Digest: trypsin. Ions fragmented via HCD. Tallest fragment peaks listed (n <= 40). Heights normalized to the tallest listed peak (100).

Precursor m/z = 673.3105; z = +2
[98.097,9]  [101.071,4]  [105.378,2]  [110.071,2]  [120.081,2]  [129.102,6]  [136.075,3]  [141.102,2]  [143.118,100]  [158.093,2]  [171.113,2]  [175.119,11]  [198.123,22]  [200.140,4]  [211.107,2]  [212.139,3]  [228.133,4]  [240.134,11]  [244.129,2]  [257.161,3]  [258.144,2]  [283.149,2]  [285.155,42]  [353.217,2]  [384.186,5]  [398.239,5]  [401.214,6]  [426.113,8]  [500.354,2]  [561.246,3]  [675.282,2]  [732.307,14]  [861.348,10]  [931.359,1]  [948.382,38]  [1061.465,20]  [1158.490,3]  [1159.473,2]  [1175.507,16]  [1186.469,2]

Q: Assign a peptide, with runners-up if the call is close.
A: [Carbamidomethyl]-INISEGNC[Carbamidomethyl]PER, good, 85%

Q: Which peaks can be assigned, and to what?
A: 143.118: a1; 158.093: y1-NH3; 171.113: b1; 175.119: y1; 200.140: NI-CO internal; 228.133: NI internal; 257.161: a2; 285.155: b2; 384.186: y3-NH3; 398.239: b3; 401.214: y3; 561.246: y4; 675.282: y5; 732.307: y6; 861.348: y7; 931.359: y8-NH3; 948.382: y8; 1061.465: y9; 1158.490: y10-NH3; 1175.507: y10

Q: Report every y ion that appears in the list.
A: y1, y3, y4, y5, y6, y7, y8, y9 and y10.

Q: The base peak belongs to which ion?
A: Ion: a1. m/z: 143.118. Corresponds to the first residue (I), charge 1+, minus CO.